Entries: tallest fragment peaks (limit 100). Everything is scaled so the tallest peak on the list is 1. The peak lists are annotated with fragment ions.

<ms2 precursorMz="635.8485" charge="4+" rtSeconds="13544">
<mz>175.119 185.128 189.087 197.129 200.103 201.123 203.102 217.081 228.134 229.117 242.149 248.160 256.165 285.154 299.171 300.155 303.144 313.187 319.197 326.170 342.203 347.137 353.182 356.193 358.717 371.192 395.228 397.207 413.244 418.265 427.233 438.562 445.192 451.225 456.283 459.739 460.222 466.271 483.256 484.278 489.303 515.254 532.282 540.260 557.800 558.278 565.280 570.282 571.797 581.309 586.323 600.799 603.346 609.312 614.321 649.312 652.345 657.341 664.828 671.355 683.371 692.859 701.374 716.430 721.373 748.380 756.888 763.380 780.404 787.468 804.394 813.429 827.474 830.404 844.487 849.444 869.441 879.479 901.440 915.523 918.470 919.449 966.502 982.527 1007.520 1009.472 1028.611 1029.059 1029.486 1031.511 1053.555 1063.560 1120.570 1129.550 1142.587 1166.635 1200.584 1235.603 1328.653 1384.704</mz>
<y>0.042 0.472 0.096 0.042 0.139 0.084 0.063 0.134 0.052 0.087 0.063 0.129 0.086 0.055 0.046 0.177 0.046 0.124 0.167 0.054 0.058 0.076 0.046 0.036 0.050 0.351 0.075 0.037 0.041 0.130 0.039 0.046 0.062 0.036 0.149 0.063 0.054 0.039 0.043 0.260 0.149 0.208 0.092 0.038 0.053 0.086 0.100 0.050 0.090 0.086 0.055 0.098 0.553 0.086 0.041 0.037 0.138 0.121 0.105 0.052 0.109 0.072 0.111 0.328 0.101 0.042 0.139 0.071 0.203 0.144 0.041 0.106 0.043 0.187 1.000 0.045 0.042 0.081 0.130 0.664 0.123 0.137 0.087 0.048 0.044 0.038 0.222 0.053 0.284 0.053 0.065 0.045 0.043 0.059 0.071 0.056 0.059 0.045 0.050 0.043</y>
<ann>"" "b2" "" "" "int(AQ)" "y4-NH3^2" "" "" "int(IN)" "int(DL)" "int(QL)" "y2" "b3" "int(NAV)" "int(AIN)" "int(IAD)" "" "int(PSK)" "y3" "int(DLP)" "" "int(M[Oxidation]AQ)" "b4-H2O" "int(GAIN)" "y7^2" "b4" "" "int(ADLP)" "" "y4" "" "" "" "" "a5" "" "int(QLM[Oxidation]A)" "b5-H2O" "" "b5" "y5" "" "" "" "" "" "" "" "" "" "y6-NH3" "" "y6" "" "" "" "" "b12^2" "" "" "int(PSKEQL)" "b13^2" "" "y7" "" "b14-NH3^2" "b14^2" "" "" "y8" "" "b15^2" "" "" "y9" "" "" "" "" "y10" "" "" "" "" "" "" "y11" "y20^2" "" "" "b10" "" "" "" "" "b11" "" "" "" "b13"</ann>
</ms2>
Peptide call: AIADLPSKEQLM[Oxidation]AQIAGAINAVATK, 0.99
Formula: C110H190N30O36S | Theoretical neutral mass: 2539.3680 Da | Error: -1.2 ppm | Matched intensity: 61% | Bonds covered: 18 of 24 | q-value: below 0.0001 | Measured neutral mass: 2539.365 Da | Residues the ladder does not order: A1-I2, P6-Q10, T24-K25

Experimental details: Recorded for this sample: organism: Synechococcus; treatment: uninfected. Proteolysis: trypsin. Instrument: Q Exactive (fragmentation by HCD).